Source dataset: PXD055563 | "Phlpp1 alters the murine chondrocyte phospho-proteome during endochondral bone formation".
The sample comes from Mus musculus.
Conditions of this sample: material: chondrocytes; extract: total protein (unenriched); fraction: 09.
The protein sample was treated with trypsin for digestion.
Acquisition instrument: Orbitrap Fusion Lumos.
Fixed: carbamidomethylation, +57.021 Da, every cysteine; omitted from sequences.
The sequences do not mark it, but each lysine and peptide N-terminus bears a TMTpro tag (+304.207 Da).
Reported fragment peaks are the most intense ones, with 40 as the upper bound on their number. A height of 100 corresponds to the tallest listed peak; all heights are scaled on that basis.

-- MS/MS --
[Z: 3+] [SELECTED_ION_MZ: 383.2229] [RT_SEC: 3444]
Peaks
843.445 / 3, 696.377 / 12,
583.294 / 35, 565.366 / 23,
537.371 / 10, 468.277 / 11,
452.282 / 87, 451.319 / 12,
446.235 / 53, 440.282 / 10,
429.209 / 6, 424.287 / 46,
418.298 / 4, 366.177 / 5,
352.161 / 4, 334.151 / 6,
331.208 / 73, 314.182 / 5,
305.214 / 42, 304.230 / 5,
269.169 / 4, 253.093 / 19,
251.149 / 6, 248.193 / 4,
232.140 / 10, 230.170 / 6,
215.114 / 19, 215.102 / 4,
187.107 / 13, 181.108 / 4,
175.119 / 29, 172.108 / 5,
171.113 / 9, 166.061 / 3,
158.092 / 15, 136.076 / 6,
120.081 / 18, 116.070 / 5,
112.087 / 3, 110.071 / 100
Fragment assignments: 175.119: y1; 232.140: y2; 331.208: y3; 446.235: y4; 583.294: y5; 696.377: y6; 452.282: b1; 565.366: b2; 158.092: y1-17; 215.114: y2-17; 314.182: y3-17; 429.209: y4-17; 424.287: a1; 537.371: a2; 187.107: internal DV-28; 215.102: internal DV; 251.149: internal LH; 253.093: internal HD; 352.161: internal HDV; 366.177: internal LHD; 110.071: immonium H; 112.087: immonium R-17; 120.081: immonium F; 305.214: tag ion
Assignment: FLHDVGR (prob. 99%)
Modified residues: only the fixed ones; Elemental formula: C46[13C]7H83N13[15N]2O13; Theoretical neutral mass: 1146.6470 Da; Error: -0.1 ppm; Bonds covered: 6 of 6; From protein: tRNA-dihydrouridine(47) synthase [NAD(P)(+)]-like (Dus3l, Q91XI1); Protein positions: 132-138; Taxon: Mus musculus; Measured neutral mass: 1146.647 Da; Stretches of unproven order: none